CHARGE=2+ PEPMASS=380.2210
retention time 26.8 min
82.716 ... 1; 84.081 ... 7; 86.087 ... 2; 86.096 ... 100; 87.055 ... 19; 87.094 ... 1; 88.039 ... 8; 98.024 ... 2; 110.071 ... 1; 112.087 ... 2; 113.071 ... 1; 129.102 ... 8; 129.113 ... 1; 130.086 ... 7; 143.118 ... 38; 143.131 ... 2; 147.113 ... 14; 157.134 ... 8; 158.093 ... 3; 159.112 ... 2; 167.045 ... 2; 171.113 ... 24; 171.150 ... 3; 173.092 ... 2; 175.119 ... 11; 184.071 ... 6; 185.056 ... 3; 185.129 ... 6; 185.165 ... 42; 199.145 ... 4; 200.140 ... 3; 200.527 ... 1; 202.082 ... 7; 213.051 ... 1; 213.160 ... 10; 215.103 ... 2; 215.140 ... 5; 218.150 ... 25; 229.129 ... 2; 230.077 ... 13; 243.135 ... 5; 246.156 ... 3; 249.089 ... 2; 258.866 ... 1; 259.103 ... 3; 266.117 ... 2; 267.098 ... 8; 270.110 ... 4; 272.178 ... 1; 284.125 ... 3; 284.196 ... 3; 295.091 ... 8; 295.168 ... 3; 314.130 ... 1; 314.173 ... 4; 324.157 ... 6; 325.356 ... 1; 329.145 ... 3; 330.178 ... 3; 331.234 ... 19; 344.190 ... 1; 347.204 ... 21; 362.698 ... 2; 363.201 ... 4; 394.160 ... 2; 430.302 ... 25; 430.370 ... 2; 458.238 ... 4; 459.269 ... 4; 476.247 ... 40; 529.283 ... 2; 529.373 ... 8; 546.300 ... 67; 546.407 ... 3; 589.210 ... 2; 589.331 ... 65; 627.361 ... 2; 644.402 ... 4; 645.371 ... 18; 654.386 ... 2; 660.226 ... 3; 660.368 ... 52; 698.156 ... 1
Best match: VAIETAR
Reliability: 99%
Molecular formula: C32H58N10O11
Theoretical neutral mass: 758.4287 Da
Intensity explained: 50%
Bond coverage: 6 of 6
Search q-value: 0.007
Stretches of unproven order: none
Peak labels: 86.096: Imm-L/I, 112.087: Imm-R-NH3, 129.113: Imm-R, 143.118: a2, 157.134: internal-AI-CO, 158.093: y1-NH3, 171.113: b2, 173.092: internal-TA, 175.119: y1, 185.129: internal-AI, 215.140: internal-IE-CO, 229.129: y2-NH3, 243.135: internal-IE, 246.156: y2, 284.196: b3, 295.168: y5²⁺, 314.173: internal-AIE, 330.178: y3-NH3, 347.204: y3, 458.238: y4-H2O, 476.247: y4, 589.331: y5, 660.368: y6

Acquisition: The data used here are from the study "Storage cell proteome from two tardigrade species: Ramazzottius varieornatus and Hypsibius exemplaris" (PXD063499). The study covers Ramazzottius varieornatus and Hypsibius exemplaris. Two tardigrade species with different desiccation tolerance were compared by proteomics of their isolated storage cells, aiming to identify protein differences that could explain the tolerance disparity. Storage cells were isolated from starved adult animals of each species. Sample conditions: material: storage cells; treatment: starved 48 h. The protease used was trypsin. The fragmentation method was HCD, and the measurements were made on Orbitrap Exploris 480.